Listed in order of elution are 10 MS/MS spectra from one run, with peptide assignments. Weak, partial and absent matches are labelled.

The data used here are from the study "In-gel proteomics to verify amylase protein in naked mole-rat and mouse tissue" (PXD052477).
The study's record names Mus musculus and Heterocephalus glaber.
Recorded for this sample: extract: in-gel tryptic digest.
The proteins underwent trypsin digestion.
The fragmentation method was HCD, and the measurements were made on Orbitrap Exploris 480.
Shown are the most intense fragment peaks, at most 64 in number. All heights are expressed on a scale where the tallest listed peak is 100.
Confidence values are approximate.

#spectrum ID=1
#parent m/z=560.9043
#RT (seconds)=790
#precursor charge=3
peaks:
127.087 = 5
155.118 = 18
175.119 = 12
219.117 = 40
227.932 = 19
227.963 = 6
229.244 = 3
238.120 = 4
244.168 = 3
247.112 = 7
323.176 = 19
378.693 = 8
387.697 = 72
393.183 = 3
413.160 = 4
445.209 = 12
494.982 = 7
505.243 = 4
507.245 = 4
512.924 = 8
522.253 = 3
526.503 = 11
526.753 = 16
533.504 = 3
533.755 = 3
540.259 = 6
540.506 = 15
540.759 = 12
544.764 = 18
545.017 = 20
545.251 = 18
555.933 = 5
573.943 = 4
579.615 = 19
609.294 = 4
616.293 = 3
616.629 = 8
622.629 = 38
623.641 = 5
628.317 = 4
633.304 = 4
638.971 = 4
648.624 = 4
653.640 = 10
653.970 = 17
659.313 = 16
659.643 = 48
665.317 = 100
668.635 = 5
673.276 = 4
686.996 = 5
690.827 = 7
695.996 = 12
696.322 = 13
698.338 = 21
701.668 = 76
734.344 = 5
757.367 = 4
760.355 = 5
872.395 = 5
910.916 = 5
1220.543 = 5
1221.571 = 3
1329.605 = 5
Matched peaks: 244.168 [y2], 413.160 [b3], 505.243 [y4], 633.304 [y5], 673.276 [b5], 734.344 [y6]
Proposed sequence: C[Propionamide]HTIM[Oxidation]NC[Carbamidomethyl]TQTC[Carbamidomethyl]PK, probability 0.40 or something else, probability 0.60

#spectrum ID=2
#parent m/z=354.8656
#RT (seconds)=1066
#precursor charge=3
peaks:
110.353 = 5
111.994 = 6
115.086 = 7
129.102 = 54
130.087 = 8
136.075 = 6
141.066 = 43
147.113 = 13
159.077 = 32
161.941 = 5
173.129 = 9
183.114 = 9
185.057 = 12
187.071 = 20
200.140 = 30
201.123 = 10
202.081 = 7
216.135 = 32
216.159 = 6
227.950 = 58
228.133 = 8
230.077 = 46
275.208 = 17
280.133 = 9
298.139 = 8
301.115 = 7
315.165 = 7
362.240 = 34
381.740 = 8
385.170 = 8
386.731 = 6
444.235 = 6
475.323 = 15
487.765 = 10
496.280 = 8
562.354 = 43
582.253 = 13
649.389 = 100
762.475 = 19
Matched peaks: 129.102 [y1-H2O], 130.087 [y1-NH3], 147.113 [y1], 159.077 [a2], 173.129 [LS-CO internal], 183.114 [LS-H2O internal], 187.071 [b2], 200.140 [NL-CO internal], 201.123 [LS internal], 202.081 [N[Deamidated]N-CO internal], 216.135 [SK internal], 228.133 [NL internal], 230.077 [N[Deamidated]N internal], 275.208 [y2], 301.115 [b3], 315.165 [NLS internal], 362.240 [y3], 381.740 [y7++], 475.323 [y4], 487.765 [y9-NH3++], 496.280 [y9++], 562.354 [y5], 649.389 [y6], 762.475 [y7]
Proposed sequence: AN[Deamidated]NLSSLSKK, probability 0.95

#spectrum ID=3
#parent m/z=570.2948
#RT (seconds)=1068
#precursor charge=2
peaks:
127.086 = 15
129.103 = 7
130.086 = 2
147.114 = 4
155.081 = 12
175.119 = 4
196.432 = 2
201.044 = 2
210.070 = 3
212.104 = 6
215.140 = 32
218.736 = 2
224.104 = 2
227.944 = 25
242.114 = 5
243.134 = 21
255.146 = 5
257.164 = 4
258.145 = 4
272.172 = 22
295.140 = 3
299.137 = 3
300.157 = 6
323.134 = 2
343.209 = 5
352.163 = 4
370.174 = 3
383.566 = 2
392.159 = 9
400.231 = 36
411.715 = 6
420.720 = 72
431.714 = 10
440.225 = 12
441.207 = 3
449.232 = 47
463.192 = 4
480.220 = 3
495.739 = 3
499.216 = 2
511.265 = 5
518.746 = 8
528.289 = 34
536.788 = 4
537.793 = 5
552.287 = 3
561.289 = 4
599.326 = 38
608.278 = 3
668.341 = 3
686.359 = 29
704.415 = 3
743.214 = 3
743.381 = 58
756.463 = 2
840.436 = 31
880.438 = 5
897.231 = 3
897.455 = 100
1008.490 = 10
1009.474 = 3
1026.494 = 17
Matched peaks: 127.086 [GP-CO internal], 155.081 [GP internal], 175.119 [y1], 212.104 [GPG internal], 215.140 [a2], 224.104 [PGS-H2O internal], 242.114 [PGS internal], 243.134 [b2], 255.146 [y2-NH3], 272.172 [y2], 299.137 [GPGS internal], 300.157 [b3], 343.209 [y3], 400.231 [y4], 411.715 [y9-H2O++], 420.720 [y9++], 440.225 [y10-H2O++], 441.207 [PGSAQ internal], 449.232 [y10++], 511.265 [y5-NH3], 528.289 [y5], 561.289 [precursor-H2O++], 599.326 [y6], 686.359 [y7], 743.381 [y8], 840.436 [y9], 897.455 [y10], 1008.490 [y11-H2O], 1009.474 [y11-NH3], 1026.494 [y11]
Proposed sequence: LEGPGSAQGAPR, probability 0.99

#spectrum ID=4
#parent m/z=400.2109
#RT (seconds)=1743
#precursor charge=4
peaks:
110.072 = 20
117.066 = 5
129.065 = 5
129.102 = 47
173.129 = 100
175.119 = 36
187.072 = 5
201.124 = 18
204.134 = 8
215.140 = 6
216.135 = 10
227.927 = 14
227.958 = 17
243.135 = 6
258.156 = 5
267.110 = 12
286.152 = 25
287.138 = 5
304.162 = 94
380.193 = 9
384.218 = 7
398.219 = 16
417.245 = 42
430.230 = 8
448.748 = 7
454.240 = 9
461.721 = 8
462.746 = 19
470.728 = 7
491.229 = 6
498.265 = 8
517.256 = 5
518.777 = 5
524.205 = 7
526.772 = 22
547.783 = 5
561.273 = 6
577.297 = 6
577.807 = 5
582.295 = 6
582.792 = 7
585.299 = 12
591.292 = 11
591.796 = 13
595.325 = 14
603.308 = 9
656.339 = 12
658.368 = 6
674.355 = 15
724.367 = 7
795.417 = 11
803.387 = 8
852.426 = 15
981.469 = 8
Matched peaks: 175.119 [y1], 286.152 [y2-H2O], 287.138 [y2-NH3], 304.162 [y2], 417.245 [y3], 498.265 [b9++], 526.772 [b10++], 582.295 [b11-H2O++], 582.792 [b11-NH3++], 585.299 [y5-H2O], 591.292 [b11++], 591.796 [b11++ isotope], 603.308 [y5]
Proposed sequence: KYT[Dehydrated]LVSYGTGELER, probability 0.15 or KYTLVSYGT[Dehydrated]GELER, probability 0.15 or KYTLVS[Dehydrated]YGTGELER, probability 0.10 or something else, probability 0.60
Same sequence; the site is what is uncertain.

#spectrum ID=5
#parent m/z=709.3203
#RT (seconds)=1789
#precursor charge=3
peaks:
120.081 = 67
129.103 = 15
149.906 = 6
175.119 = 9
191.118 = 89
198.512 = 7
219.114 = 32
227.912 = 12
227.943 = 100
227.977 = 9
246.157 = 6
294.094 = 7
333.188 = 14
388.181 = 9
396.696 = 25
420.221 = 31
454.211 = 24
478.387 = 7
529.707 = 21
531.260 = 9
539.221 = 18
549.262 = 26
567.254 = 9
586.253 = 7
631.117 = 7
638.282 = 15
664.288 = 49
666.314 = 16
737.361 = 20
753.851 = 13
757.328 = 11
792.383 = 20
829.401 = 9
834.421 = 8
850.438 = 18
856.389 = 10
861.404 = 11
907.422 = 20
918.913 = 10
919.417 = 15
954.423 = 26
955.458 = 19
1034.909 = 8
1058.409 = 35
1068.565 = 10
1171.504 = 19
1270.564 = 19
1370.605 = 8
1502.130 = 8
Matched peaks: 120.081 [immonium F], 175.119 [y1], 191.118 [a2], 219.114 [b2], 246.157 [y2], 333.188 [y3], 388.181 [y7-NH3++], 396.696 [y7++], 420.221 [y4], 454.211 [y8++], 529.707 [y9++], 531.260 [y5-H2O], 549.262 [y5], 586.253 [y10++], 664.288 [y6], 753.851 [y13++], 757.328 [b8], 792.383 [y7], 856.389 [b9], 861.404 [y16++], 907.422 [y8], 918.913 [y17++], 919.417 [y17++ isotope], 954.423 [y18++], 955.458 [b10], 1058.409 [y9], 1068.565 [b11], 1171.504 [y10], 1270.564 [y11]
Proposed sequence: AFADSGAHVVIC[Trioxidation]DKDESSAR, probability 0.90

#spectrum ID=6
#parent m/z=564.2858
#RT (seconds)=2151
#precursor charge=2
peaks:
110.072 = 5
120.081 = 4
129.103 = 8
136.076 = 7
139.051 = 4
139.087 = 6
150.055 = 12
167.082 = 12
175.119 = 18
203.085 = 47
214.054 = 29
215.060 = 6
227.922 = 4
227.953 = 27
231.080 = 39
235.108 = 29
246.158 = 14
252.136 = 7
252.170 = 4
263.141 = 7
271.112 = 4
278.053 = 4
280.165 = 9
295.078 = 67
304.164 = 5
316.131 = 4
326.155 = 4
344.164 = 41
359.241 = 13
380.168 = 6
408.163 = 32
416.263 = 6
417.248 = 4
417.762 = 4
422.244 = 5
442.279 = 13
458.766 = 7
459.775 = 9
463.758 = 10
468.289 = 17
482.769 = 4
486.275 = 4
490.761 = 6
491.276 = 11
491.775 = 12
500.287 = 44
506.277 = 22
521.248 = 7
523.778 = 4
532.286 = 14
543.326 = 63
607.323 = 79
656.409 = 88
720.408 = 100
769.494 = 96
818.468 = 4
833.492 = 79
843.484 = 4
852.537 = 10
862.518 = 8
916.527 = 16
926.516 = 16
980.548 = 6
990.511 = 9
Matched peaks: 175.119 [y1], 246.158 [y2], 295.078 [b2], 304.164 [y5++], 359.241 [y3], 380.168 [a3], 408.163 [b3], 417.248 [y7++], 442.279 [y4-CH4SO], 506.277 [y4], 521.248 [b4], 532.286 [precursor-CH4SO++], 543.326 [y5-CH4SO], 607.323 [y5], 656.409 [y6-CH4SO], 720.408 [y6], 769.494 [y7-CH4SO], 833.492 [y7]
Proposed sequence: MM[Dioxidation]LLTM[Oxidation]IAR, probability 0.70 or M[Dioxidation]MLLTM[Oxidation]IAR, probability 0.15
Same sequence; the site is what is uncertain.

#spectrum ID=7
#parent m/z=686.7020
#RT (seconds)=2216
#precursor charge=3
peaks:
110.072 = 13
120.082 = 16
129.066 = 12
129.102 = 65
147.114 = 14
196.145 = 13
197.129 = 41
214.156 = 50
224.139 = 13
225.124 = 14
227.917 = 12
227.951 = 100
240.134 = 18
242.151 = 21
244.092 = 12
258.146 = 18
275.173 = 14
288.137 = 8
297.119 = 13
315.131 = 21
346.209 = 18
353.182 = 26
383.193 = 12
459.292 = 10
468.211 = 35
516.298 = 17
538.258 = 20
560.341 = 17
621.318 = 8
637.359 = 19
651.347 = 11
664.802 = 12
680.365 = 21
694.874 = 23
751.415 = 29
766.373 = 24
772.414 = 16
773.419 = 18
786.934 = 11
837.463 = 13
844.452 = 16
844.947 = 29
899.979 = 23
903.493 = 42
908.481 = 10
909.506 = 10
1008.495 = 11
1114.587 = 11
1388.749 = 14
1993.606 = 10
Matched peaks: 129.102 [y1-H2O], 147.114 [y1], 214.156 [a2], 224.139 [b2-H2O], 225.124 [b2-NH3], 242.151 [b2], 244.092 [QD internal], 258.146 [y2-NH3], 275.173 [y2], 315.131 [QDA internal], 346.209 [y3], 353.182 [b3-NH3], 459.292 [y4], 468.211 [b4-NH3], 516.298 [y9++], 538.258 [b5-H2O], 560.341 [y5], 621.318 [b11++], 637.359 [y11++], 651.347 [b6-H2O], 680.365 [precursor-H2O+++], 694.874 [y12++], 751.415 [y13++], 766.373 [b7-H2O], 786.934 [y14++], 844.452 [y15++], 844.947 [y15++ isotope], 903.493 [y8], 908.481 [y16++], 1008.495 [b9-H2O], 1388.749 [y12]
Proposed sequence: QIQDAIDLEKSQQTLAQK as its M+1 isotope, probability 0.99

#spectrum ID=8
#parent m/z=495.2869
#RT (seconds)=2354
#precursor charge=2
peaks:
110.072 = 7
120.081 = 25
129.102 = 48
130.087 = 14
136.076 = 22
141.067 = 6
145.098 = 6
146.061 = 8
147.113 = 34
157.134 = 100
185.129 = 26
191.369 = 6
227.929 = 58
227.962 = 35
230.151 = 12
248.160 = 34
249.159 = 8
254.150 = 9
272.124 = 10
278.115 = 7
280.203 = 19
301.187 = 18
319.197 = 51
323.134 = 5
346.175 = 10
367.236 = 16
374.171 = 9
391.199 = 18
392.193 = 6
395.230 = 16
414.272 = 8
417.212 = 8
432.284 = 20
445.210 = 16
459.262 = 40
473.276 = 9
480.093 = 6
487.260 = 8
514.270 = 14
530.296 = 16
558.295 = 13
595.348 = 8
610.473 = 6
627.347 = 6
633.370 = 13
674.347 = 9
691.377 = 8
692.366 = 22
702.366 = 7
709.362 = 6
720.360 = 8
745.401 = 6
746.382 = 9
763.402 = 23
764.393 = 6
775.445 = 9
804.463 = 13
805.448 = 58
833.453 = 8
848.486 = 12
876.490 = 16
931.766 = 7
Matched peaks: 129.102 [y1-H2O], 130.087 [y1-NH3], 136.076 [immonium Y], 147.113 [y1], 157.134 [a2], 185.129 [b2], 230.151 [y2-H2O], 248.160 [y2], 280.203 [b3-H2O], 301.187 [y3-H2O], 319.197 [y3], 367.236 [a4], 374.171 [LN[Ammonia-loss]Y internal], 395.230 [b4], 414.272 [y4-H2O], 432.284 [y4], 445.210 [N[Ammonia-loss]YIA internal], 487.260 [ILN[Ammonia-loss]Y internal], 530.296 [a5], 558.295 [b5], 595.348 [y5], 674.347 [y6-H2O], 692.366 [y6], 805.448 [y7]
Proposed sequence: AILN[Ammonia-loss]YIATK, probability 0.75 or something else, probability 0.25

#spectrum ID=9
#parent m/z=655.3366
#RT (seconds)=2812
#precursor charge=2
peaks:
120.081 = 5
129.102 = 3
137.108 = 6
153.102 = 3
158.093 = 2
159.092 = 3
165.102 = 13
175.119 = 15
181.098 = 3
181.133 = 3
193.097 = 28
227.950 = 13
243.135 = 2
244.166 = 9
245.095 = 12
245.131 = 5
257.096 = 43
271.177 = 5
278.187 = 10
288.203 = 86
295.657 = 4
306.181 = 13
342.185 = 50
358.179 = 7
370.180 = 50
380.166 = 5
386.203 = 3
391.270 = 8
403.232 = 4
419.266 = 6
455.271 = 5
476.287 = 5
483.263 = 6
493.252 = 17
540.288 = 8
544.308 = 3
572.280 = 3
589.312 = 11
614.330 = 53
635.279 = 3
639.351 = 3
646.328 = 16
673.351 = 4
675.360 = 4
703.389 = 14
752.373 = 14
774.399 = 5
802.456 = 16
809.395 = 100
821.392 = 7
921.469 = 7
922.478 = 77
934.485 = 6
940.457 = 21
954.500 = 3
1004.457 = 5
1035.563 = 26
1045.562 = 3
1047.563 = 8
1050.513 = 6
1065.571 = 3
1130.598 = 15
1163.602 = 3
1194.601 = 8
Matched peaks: 158.093 [y1-NH3], 159.092 [immonium W], 175.119 [y1], 181.098 [b2-CH4SO], 245.095 [b2], 271.177 [y2-NH3], 288.203 [y2], 358.179 [b3], 386.203 [y3-NH3], 403.232 [y3], 540.288 [b5-H2O], 572.280 [y4-NH3], 589.312 [y4], 646.328 [precursor-H2O++], 752.373 [y5], 821.392 [y6-H2O], 934.485 [y7-H2O], 1004.457 [b8-H2O], 1047.563 [y8-H2O], 1065.571 [y8], 1194.601 [y9-H2O]
Proposed sequence: PM[Oxidation]ILSYWDLR, probability 0.75 or something else, probability 0.25

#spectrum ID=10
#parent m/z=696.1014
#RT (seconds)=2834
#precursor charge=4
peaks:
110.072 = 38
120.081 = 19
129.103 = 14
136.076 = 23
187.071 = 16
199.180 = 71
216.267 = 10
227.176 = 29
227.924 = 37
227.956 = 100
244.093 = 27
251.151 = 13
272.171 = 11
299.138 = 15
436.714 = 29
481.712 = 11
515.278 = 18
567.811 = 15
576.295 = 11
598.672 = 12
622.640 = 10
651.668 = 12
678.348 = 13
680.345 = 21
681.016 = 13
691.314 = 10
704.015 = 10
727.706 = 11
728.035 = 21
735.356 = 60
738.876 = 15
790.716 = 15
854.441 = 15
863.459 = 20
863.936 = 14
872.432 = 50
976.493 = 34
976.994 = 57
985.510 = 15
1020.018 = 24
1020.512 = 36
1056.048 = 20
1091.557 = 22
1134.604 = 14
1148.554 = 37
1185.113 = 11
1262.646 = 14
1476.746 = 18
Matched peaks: 110.072 [immonium H], 136.076 [immonium Y], 187.071 [GE internal], 199.180 [a2], 227.176 [b2], 244.093 [GEG internal], 251.151 [HI internal], 272.171 [y2], 436.714 [y7++], 515.278 [y4], 678.348 [y5], 680.345 [y17+++], 704.015 [y18+++], 727.706 [y19+++], 728.035 [y19+++ isotope], 735.356 [y6], 854.441 [y14-H2O++], 863.459 [y14++], 872.432 [y7], 976.493 [y16++], 976.994 [y16++ isotope], 985.510 [y8], 1020.018 [y17++], 1020.512 [y17++ isotope], 1148.554 [y9]
Proposed sequence: ILGEGMAASPEHIDVIYLHGYGWPR, probability 0.99